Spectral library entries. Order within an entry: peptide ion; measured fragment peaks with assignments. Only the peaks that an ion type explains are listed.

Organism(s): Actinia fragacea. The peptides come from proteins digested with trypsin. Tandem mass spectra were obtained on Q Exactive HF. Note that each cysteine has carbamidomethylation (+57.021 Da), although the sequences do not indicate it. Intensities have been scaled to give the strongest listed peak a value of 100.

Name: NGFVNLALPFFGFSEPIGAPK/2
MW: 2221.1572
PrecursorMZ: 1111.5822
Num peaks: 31
120.081 21 imm F
172.071 7 b2
228.133 9 internal NL
244.164 15 y2
245.128 6 internal PF
291.144 5 a3
299.170 16 internal NLA
319.139 43 b3
327.201 6 internal VNL
339.201 7 internal PIGA
372.222 9 y4
398.238 5 internal VNLA
412.251 5 internal NLAL
418.208 11 b4
515.221 9 b5-NH3
582.358 46 y6
628.306 13 b6-NH3
645.332 13 b6
698.357 5 b7-H2O
699.343 18 b7-NH3
711.397 5 y7
716.369 14 b7
798.430 10 y8
812.429 7 b8-NH3
829.450 6 b8
1002.519 9 y10
1149.587 7 y11
1393.711 100 y13
1506.799 20 y14
1577.830 17 y15
1804.949 5 y17
Confidence in the match: 99%

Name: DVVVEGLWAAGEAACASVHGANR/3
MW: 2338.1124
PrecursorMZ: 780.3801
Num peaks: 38
110.071 26 imm H
159.091 35 imm W
171.148 11 internal VV-CO
175.118 28 y1
187.107 59 a2
199.143 15 internal VV
201.123 12 internal VE-CO
215.102 100 b2
229.117 16 internal VE
258.123 9 internal WA
286.138 18 internal VEG
300.154 9 internal EGL
314.170 94 b3
329.144 10 internal AAGE
399.223 9 internal VEGL
413.238 16 b4
417.218 36 y4
554.279 35 y5
557.266 11 y11^2+
650.292 18 y13^2+
653.345 10 y6
685.810 17 y14^2+
686.314 25 y14^2+ isotope
721.330 41 y15^2+
740.376 20 y7
811.409 16 y8
814.370 42 y16^2+
899.422 18 y18^2+
963.946 20 y19^2+
964.445 29 y19^2+ isotope
971.442 33 y9
1013.476 12 y20^2+
1042.475 32 y10
1113.517 33 y11
1242.555 13 y12
1299.580 50 y13
1370.621 34 y14
1441.652 20 y15
Confidence in the match: 99%

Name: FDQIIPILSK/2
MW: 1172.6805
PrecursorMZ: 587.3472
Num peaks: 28
101.071 40 imm Q
120.081 100 imm F
129.102 14 y1-H2O
147.112 13 y1
183.149 13 internal IP-CO
201.123 16 internal LS
211.143 22 internal IP
214.154 7 internal QI-CO
234.144 19 y2
235.107 20 a2
242.149 7 internal QI
244.091 15 internal DQ
263.102 19 b2
324.227 23 internal IIP
347.227 28 y3
357.176 9 internal DQI
391.159 35 b3
411.258 7 internal PILS
437.310 6 internal IIPI
447.292 12 y8-H2O^2+
504.243 7 b4
539.354 5 y5-H2O
557.364 96 y5
670.446 40 y6
783.530 23 y7
894.564 7 y8-NH3
911.586 6 y8
1026.614 6 y9
Confidence in the match: 99%

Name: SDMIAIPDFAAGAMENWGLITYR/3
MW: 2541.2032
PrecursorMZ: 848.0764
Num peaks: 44
104.053 68 imm M
120.081 20 imm F
136.075 7 imm Y
157.133 11 internal IA-CO
159.091 28 imm W
175.118 23 y1
185.091 11 internal PD-CO
185.127 12 internal IA
203.066 20 b2
213.086 54 internal PD
217.136 13 internal MI-CO
245.131 14 internal MI
306.110 8 a3
316.168 15 internal MIA
334.105 73 b3
338.181 16 y2
360.154 53 internal PDF
419.194 17 a4
429.178 8 b4-H2O
431.192 44 internal DMIA
439.228 68 y3
447.189 36 b4
490.230 22 a5
500.215 23 b5-H2O
502.228 26 internal PDFAA
518.226 100 b5
552.312 38 y4
559.249 10 internal PDFAAG
613.297 7 b6-H2O
631.308 20 b6
665.395 22 y5
722.416 100 y6
908.496 37 y7
947.938 9 y17-NH3^2+
956.455 15 y17^2+
1022.538 55 y8
1134.561 9 y9-NH3
1151.580 55 y9
1282.621 50 y10
1353.658 22 y11
1393.655 9 y12-NH3
1410.679 71 y12
1481.715 42 y13
1552.753 17 y14
Confidence in the match: 99%